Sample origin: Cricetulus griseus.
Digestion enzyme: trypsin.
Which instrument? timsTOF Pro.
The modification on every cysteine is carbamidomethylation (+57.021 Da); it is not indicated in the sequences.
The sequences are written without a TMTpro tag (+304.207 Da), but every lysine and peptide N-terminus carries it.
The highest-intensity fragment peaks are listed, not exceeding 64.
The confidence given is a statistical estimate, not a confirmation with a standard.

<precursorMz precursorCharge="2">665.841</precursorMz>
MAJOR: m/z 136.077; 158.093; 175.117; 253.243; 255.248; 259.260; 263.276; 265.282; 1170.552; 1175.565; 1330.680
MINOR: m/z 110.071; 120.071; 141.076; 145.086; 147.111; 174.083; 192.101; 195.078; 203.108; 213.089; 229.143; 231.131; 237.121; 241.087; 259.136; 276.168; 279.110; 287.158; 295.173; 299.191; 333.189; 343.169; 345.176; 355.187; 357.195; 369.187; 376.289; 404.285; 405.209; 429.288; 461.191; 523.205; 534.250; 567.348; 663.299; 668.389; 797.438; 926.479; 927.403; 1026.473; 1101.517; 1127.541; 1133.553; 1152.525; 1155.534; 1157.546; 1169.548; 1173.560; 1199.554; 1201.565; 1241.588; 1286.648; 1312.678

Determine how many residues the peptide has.
8 residues long.

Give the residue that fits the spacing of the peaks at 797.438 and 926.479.
Here the gap is 129.041, a match for glutamate (E) with its residue mass of 129.043.

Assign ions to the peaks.
  175.117 y1
  276.168 y2
  405.209 y3
  534.250 y4
  663.299 y5
  927.403 y7
  404.285 b1
  567.348 b2
  668.389 b3
  797.438 b4
  926.479 b5
  158.093 y1-NH3
  259.136 y2-NH3
  376.289 a1
  1330.680 precursor
  136.077 immonium Y

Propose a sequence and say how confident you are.
#1 VYTEEETR, 99%

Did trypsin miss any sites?
None present.

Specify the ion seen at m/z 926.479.
The m/z 926.479 peak is b5, meaning the first 5 residues (VYTEE), charge 1+.

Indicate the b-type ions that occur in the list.
b1, b2, b3, b4 and b5.